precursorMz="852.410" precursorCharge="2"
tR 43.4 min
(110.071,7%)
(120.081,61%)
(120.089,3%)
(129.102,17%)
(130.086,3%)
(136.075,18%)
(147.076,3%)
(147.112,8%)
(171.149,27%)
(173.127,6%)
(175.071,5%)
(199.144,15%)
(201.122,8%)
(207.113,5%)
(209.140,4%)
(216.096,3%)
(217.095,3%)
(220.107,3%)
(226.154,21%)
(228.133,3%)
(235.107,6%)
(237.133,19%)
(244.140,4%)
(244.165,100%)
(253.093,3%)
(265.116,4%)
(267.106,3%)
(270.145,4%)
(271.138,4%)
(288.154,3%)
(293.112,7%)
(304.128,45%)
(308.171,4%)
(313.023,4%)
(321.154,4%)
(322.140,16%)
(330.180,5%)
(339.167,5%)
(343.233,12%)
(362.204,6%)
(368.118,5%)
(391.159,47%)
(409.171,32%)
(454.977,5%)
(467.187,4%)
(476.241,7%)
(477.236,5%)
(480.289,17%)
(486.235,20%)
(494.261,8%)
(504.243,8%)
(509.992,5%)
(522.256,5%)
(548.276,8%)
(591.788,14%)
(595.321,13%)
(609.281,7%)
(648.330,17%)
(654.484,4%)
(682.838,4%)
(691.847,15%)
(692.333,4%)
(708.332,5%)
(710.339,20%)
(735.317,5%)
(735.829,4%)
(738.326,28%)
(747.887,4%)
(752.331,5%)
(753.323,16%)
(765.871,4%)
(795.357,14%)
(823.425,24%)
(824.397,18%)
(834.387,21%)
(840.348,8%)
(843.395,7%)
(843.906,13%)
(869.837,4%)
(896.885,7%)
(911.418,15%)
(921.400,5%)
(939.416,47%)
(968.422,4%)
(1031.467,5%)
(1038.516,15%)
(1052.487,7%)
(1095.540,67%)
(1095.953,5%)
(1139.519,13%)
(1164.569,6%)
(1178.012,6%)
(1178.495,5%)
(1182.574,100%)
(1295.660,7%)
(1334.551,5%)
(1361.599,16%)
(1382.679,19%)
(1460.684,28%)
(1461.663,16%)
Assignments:
| m/z | ion |
|---|---|
| 110.071 | Imm-H |
| 120.081 | Imm-F |
| 129.102 | y1-H2O |
| 130.086 | y1-NH3 |
| 147.076 | a2 |
| 147.112 | y1 |
| 173.127 | internal SL-CO |
| 175.071 | b2 |
| 201.122 | internal SL |
| 207.113 | internal SF-CO |
| 209.140 | internal HV-CO |
| 216.096 | internal SQ |
| 217.095 | internal SF-H2O |
| 226.154 | y2-H2O |
| 235.107 | internal SF |
| 237.133 | internal HV |
| 244.165 | y2 |
| 253.093 | internal DH |
| 270.145 | internal SLS-H2O |
| 288.154 | internal SLS |
| 304.128 | b3-H2O |
| 322.140 | b3 |
| 343.233 | y3 |
| 368.118 | internal DDH |
| 391.159 | b4-H2O |
| 409.171 | b4 |
| 467.187 | internal DDHV |
| 476.241 | y8++ |
| 480.289 | y4 |
| 494.261 | a5 |
| 504.243 | b5-H2O |
| 522.256 | b5 |
| 548.276 | y10++ |
| 591.788 | y11++ |
| 595.321 | y5 |
| 609.281 | b6 |
| 648.330 | y12++ |
| 682.838 | y13-H2O++ |
| 691.847 | y13++ |
| 692.333 | y6-H2O |
| 710.339 | y6 |
| 735.317 | b8-H2O |
| 823.425 | y7 |
| 843.395 | precursor-H2O++ |
| 843.906 | precursor-NH3++ |
| 1038.516 | y9 |
| 1095.540 | y10 |
| 1164.569 | y11-H2O |
| 1182.574 | y11 |
| 1295.660 | y12 |
| 1361.599 | b13 |
| 1382.679 | y13 |
| 1460.684 | b14 |
Peptide call: SSFSLSGSQIDDHVPK, 99%
Modified residues: none
Molecular formula: C73H114N20O27
Bond coverage: 14 of 15
Taxon: Homo sapiens
Neutral mass: 1702.805 Da
Stretches of unproven order: none

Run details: Source species: Homo sapiens. The peptide ions were fragmented by HCD.